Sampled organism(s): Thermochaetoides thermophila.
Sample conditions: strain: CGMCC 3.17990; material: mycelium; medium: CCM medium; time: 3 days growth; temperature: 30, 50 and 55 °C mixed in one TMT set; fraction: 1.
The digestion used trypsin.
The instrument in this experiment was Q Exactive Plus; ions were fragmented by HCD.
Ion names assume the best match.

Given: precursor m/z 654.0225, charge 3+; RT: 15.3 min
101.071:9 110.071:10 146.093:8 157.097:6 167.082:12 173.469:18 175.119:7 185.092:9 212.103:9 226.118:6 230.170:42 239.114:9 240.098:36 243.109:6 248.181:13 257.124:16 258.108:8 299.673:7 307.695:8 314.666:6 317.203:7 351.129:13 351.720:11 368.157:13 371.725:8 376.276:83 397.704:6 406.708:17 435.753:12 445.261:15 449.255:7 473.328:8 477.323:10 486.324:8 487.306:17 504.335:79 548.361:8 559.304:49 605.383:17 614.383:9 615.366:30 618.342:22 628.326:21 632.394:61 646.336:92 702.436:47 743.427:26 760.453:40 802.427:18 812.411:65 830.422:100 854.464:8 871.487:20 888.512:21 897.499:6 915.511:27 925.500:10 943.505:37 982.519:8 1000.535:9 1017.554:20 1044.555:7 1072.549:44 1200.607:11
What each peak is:
101.071: imm(Q)
157.097: int. SP-CO
167.082: int. SP-H2O
185.092: int. SP
230.170: tag ion
240.098: int. EQ-H2O
243.109: int. GAN
257.124: int. QQ
258.108: int. EQ
317.203: b1
376.276: y1
445.261: b3
486.324: y2-H2O
487.306: y2-NH3
504.335: y2
559.304: b4
614.383: y3-H2O
615.366: y3-NH3
618.342: a5
628.326: b5-H2O
632.394: y3
646.336: b5
743.427: y4-NH3
760.453: y4
802.427: a7
812.411: b7-H2O
830.422: b7
871.487: y5-NH3
888.512: y5
915.511: a8
925.500: b8-H2O
943.505: b8
1000.535: y6-NH3
1017.554: y6
1044.555: a9
1072.549: b9
1200.607: b10
Proposed sequence: (tmt)-SGANSPSIEQQQQK(tmt) (high)
Chemical formula: C76[13C]8H140N22[15N]2O29
Theoretical neutral mass: 1959.0427 Da
Explained intensity: 78%
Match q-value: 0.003
Protein match: Uncharacterized protein (CTHT_0057500, G0SCJ9)
Residues: 26-39
Taxon: Chaetomium thermophilum
Precursor neutral mass: 1959.046 Da
Cleavage: one end was not made by the enzyme
Stretches of unproven order: G2-A3, P6-S7